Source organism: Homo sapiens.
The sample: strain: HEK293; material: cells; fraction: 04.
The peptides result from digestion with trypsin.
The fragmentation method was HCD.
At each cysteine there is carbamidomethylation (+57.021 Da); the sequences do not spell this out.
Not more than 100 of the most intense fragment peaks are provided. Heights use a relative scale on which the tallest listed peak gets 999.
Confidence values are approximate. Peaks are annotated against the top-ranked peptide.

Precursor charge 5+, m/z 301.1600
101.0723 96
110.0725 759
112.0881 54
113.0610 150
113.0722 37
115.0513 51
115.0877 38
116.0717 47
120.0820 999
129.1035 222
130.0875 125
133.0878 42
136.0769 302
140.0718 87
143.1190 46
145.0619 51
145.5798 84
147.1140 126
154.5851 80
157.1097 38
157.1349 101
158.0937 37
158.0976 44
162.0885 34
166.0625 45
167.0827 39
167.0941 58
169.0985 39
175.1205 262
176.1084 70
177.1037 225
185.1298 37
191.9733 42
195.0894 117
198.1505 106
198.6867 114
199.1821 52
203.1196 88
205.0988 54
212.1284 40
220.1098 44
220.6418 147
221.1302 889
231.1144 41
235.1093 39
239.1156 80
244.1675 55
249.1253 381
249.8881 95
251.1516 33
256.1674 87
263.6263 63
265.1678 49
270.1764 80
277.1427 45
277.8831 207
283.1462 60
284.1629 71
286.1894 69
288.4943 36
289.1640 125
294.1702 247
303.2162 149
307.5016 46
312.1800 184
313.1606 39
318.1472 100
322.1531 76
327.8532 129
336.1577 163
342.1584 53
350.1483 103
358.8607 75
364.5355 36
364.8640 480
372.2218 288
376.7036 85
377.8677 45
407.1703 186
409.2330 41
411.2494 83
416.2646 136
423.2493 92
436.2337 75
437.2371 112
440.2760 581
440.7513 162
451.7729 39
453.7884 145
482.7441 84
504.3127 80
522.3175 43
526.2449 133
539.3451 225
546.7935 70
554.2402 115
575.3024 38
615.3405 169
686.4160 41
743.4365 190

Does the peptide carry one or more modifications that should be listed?
No modifications to list.

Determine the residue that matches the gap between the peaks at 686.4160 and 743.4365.
Measured gap 57.0205 versus residue mass 57.0215: a match to glycine (G).

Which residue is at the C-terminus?
K, that is, lysine.

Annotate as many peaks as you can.
147.1140 [y(1) +K], 303.2162 [y(2) +R], 440.2760 [y(3) +H], 220.6418 [y(3)²⁺], 539.3451 [y(4) +V], 270.1764 [y(4)²⁺], 686.4160 [y(5) +F], 743.4365 [y(6) +G], 372.2218 [y(6)²⁺], 440.7513 [y(7)²⁺ +H], 294.1702 [y(7)³⁺], 327.8532 [y(8)³⁺ +T], 249.1253 [b(2) +TF], 336.1577 [b(3) +S], 129.1035 [y(1)-H2O], 130.0875 [y(1)-NH3], 286.1894 [y(2)-NH3], 423.2493 [y(3)-NH3], 212.1284 [y(3)-NH3²⁺], 522.3175 [y(4)-NH3], 546.7935 [y(9)-NH3²⁺], 575.3024 [y(10)-NH3²⁺], 231.1144 [b(2)-H2O], 318.1472 [b(3)-H2O], 221.1302 [a(2)], 145.0619 [int SG], 167.0941 [int HG-CO], 177.1037 [int GF-CO], 195.0894 [int HG], 205.0988 [int GF], 235.1093 [int FS], 239.1156 [int TH], 342.1584 [int HGF], 101.0723 [imm Q], 110.0725 [imm H], 112.0881 [imm R-NH3], 120.0820 [imm F]

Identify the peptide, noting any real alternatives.
TFSGQTHGFVHRK
Estimated probability: 0.90

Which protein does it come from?
Carboxymethylenebutenolidase homolog (CMBL, Q96DG6), residues 206 to 218.

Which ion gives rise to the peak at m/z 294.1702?
That's y(7)³⁺ at m/z 294.1702, in other words the last 7 residues (HGFVHRK), charge 3+.

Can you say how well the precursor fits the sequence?
Error in ppm: +3.3 (calculated m/z 301.1590).